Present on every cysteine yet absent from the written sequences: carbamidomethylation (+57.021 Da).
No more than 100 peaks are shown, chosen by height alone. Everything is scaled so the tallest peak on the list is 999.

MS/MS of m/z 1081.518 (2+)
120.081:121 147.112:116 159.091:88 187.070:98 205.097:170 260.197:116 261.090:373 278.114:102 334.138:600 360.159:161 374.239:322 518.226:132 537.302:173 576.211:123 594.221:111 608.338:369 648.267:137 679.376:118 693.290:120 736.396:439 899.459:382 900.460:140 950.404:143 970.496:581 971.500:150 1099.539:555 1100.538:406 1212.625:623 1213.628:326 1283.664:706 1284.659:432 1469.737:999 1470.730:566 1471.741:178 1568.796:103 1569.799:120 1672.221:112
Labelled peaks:
ion	m/z
y(13)	1469.74
y(12)	1283.66
y(11)	1212.63
b(3)	334.14
y(9)	970.50
y(13) iso1	1470.73
y(10)	1099.54
y(7)	736.40
y(12) iso1	1284.66
y(10) iso1	1100.54
y(8)	899.46
internal EM	261.09
y(5)	608.34
y(11) iso1	1213.63
y(3)	374.24
y(13) iso2	1471.74
y(4)	537.30
b(2)	205.10
internal MEV	360.16
y(9) iso1	971.50
b(8)	950.40
y(8) iso1	900.46
b(5)-H2O	576.21
imm. F	120.08
b(6)	693.29
y(14) iso1	1569.80
y(6)	679.38
y(2)	260.20
y(1)	147.11
b(5)	594.22
y(14)	1568.80
internal YN	278.11
internal GE	187.07
imm. W	159.09
Putative IDs:
  FGEMEVWALEAYGAAYNLK: near certain, 99%
Molecular formula: C101H144N22O29S
Intensity explained: 96%
Bond coverage: 16 of 18
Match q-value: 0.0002
Protein match: DNA-directed RNA polymerase subunit beta (rpoB, B9L7J6)
Protein positions: 1300-1318
Order taken from the database: F1-G2, M4-E5

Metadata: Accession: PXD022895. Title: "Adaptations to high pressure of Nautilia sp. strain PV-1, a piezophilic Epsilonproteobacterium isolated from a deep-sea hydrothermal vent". Derived from Nautilia sp. PV-1. Protein digestion was performed with trypsin. What were the spectra measured on? Q Exactive HF.